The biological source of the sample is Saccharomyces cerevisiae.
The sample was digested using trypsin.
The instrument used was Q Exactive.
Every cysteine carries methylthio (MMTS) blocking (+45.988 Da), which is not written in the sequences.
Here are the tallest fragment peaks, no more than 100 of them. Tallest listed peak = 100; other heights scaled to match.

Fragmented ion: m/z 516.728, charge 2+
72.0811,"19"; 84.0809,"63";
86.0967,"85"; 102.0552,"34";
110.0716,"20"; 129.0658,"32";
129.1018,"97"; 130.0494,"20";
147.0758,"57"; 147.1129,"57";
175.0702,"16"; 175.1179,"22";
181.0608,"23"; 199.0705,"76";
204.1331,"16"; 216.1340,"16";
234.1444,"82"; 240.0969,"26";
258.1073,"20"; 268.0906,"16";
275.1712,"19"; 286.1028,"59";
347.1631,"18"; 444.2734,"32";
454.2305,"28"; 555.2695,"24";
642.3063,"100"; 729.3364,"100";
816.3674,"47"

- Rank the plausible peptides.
  (+42.01)-SSSSSTGYSK
Assignment confidence: confident
Competing matches: none in contention

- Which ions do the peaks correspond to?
  84.0809 is K-NH3 immonium; 102.0552 is a1; 129.1018 is y1-H2O; 130.0494 is b1; 147.0758 is int SS-CO; 147.1129 is y1; 175.0702 is int SS; 199.0705 is b2-H2O; 216.1340 is y2-H2O; 234.1444 is y2; 286.1028 is b3-H2O; 454.2305 is y4; 555.2695 is y5; 642.3063 is y6; 729.3364 is y7; 816.3674 is y8

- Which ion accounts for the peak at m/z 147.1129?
  m/z 147.1129 represents y1, namely the last residue (K), charge 1+.